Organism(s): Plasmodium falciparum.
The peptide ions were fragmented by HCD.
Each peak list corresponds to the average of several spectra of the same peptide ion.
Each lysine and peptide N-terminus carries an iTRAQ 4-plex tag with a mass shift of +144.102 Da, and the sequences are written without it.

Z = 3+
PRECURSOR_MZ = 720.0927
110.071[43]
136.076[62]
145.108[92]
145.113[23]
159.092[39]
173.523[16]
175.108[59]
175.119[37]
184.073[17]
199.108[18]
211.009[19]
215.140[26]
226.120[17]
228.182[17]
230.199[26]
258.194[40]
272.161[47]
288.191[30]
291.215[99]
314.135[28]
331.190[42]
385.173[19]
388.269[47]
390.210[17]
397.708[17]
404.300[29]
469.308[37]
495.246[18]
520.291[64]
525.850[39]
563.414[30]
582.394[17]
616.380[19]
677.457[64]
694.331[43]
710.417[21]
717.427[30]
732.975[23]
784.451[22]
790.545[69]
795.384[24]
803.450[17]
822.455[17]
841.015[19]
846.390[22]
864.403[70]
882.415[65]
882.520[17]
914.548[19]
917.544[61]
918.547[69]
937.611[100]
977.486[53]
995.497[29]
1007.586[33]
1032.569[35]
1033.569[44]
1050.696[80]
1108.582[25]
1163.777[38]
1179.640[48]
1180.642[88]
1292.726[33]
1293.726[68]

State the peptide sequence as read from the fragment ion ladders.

The precursor ion at m/z 720.0927 carries charge 3+, so its neutral mass is 2157.256 Da.

Reading from the C-terminal end, the y series starts at water plus a proton (19.018):
y1 291.215: +272.197 = K(+144.10)
y2 563.414: +272.199 = K(+144.10)
y3 677.457: +114.043 = N
y4 790.545: +113.088 = L/I
y5 937.611: +147.066 = F
y6 1050.696: +113.085 = L/I
y7 1163.777: +113.081 = L/I
What is left from the last y ion to MH+: 994.49 = an open gap

b-ion ladder, read starting at the N-terminus, from a single proton (1.007):
b1 331.190: +330.183 = W with the terminal +144.10
b? 694.331: +363.141 = an open gap
b? 795.384: +101.053 = T
b? 882.415: +87.031 = S
b? 995.497: +113.082 = L/I
b? 1108.582: +113.085 = L/I

Reading, N- to C-terminus: W{363.141}TSLLLFLNKK (unresolved stretches are given as masses). Each L may be isoleucine.

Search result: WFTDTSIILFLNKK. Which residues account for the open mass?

363.141: FTD, 363.143 by calculation
Its calculated mass is 2157.256 Da, and the precursor gives 2157.256.

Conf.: high, 99%
Peak assignments: y1 at 291.215; y2 at 563.414; y3 at 677.457; y4 at 790.545; y5 at 937.611; y5 2+ at 469.308; y6 at 1050.696; y6 2+ at 525.850; y7 at 1163.777; y7 2+ at 582.394; y10 2+ at 732.975; y12 2+ at 841.015; y13 2+ at 914.548; b1 at 331.190; b4 at 694.331; b5 at 795.384; b6 at 882.415; b7 at 995.497; b8 at 1108.582; b6-H2O at 864.403; b7-H2O at 977.486; imm W at 159.092; tag ion at 145.108